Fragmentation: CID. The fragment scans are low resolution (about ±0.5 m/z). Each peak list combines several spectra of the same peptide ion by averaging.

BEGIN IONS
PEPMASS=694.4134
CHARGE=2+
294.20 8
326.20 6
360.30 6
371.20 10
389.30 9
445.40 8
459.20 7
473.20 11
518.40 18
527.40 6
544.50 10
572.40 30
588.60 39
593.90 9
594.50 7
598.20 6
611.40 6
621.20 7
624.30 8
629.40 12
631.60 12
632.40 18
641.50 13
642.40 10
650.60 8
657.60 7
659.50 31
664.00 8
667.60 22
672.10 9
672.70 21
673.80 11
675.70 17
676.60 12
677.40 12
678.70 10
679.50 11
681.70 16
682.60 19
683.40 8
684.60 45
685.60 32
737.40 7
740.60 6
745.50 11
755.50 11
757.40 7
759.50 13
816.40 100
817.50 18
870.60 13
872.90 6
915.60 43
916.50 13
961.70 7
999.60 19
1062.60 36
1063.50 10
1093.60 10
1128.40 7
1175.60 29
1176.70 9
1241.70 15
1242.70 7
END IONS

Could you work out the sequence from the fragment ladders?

With a charge of 2+, the precursor at m/z 694.4134 amounts to 1386.812 Da as a neutral molecule.

y ions read from the C-terminal end; the starting point is water plus a proton (19.018):
y(n) 389.30: +370.28 = a gap of unknown composition
y(n) 518.40: +129.10 = E
y(n) 631.60: +113.20 = L/I
y(n) 759.50: +127.90 = K/Q
y(n) 816.40: +56.90 = G
y(n) 915.60: +99.20 = V
y(n) 1062.60: +147.00 = F
y(n) 1175.60: +113.00 = L/I
Remainder from the last y ion to MH+: 212.22 = a gap (could be D + P, or L/I + V, in either order)

For the b series, read from the N-terminus and start from a proton (1.007):
b(n) 326.20: +325.19 = a gap of unknown composition
b(n) 473.20: +147.00 = F
b(n) 572.40: +99.20 = V
b(n) 629.40: +57.00 = G
b(n) 757.40: +128.00 = K/Q
b(n) 870.60: +113.20 = L/I
b(n) 999.60: +129.00 = E
b(n) 1241.70: +242.10 = a gap (could be E + L/I, or K/Q + N, in either order)
Subtract the last b ion from the whole peptide (MH+, less water): 128.11 = K/Q

Together the steps give [212.22]LFVG(K/Q)LE[242.10](K/Q), with each open stretch written as its mass. Mass does not tell L from I, so L stands for either.

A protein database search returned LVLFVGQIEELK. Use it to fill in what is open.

212.22: LV, 212.152 by calculation
242.10: EL, 242.127 by calculation
Calculated mass 1386.812 Da; observed 1386.812 Da.

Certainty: 99%
Peaks accounted for: 389.30 [y3]; 518.40 [y4]; 631.60 [y5]; 759.50 [y6]; 816.40 [y7]; 915.60 [y8]; 1062.60 [y9]; 1175.60 [y10]; 588.60 [y10++]; 326.20 [b3]; 473.20 [b4]; 572.40 [b5]; 629.40 [b6]; 757.40 [b7]; 870.60 [b8]; 999.60 [b9]; 1241.70 [b11]; 611.40 [b6-H2O]; 740.60 [b7-NH3]; 445.40 [a4]; 544.50 [a5]; 371.20 [y3-H2O or y6-H2O++]; 817.50 [y7 isotope]; 916.50 [y8 isotope]; 1063.50 [y9 isotope]; 1176.70 [y10 isotope]; 1242.70 [b11 isotope]